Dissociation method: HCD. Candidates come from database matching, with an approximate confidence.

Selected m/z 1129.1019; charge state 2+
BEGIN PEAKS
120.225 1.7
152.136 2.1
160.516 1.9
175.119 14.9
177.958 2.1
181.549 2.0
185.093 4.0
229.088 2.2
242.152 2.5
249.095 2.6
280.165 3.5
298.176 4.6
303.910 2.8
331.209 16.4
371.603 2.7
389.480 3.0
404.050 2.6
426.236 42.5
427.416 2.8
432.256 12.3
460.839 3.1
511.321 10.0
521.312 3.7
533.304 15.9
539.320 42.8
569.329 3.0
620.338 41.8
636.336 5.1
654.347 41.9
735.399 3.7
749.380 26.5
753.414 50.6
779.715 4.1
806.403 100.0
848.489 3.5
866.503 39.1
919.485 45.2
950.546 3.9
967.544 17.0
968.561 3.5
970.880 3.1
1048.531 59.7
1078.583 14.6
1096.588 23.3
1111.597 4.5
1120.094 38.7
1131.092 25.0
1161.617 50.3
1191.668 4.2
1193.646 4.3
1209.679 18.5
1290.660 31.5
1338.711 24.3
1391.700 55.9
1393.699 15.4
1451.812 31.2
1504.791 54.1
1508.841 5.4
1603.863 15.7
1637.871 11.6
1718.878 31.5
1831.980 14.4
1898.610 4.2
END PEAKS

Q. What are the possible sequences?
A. PSLQIDVLTELELGESTTGVR (99%)

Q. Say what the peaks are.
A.
806.40: y8
1048.53: y10
1391.70: y13
1504.79: y14
753.41: b7
1161.62: y11
919.49: y9
539.32: b5
426.24: b4
654.35: b6
620.34: y6
866.50: b8
1120.09: precursor-H2O++
1718.88: y16
1290.66: y12
1451.81: b13
749.38: y7
1338.71: b12
1096.59: b10
1209.68: b11
967.54: b9
331.21: y3
533.30: y5
1603.86: y15
175.12: y1
1078.58: b10-H2O
1831.98: y17
432.26: y4
1637.87: b15
1508.84: b14
636.34: b6-H2O
298.18: b3
1191.67: b11-H2O
185.09: b2
735.40: b7-H2O
521.31: b5-H2O
280.17: b3-H2O
848.49: b8-H2O
242.15: int LQ

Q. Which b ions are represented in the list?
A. b2, b3, b4, b5, b6, b7, b8, b9, b10, b11, b12, b13, b14 and b15.

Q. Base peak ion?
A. Ion: y8. m/z: 806.403. Corresponds to the last 8 residues (GESTTGVR), charge 1+.

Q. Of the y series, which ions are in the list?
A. y1, y3, y4, y5, y6, y7, y8, y9, y10, y11, y12, y13, y14, y15, y16 and y17.

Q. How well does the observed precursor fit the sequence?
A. The deviation from the calculated m/z of 1129.0997 is +1.9 ppm.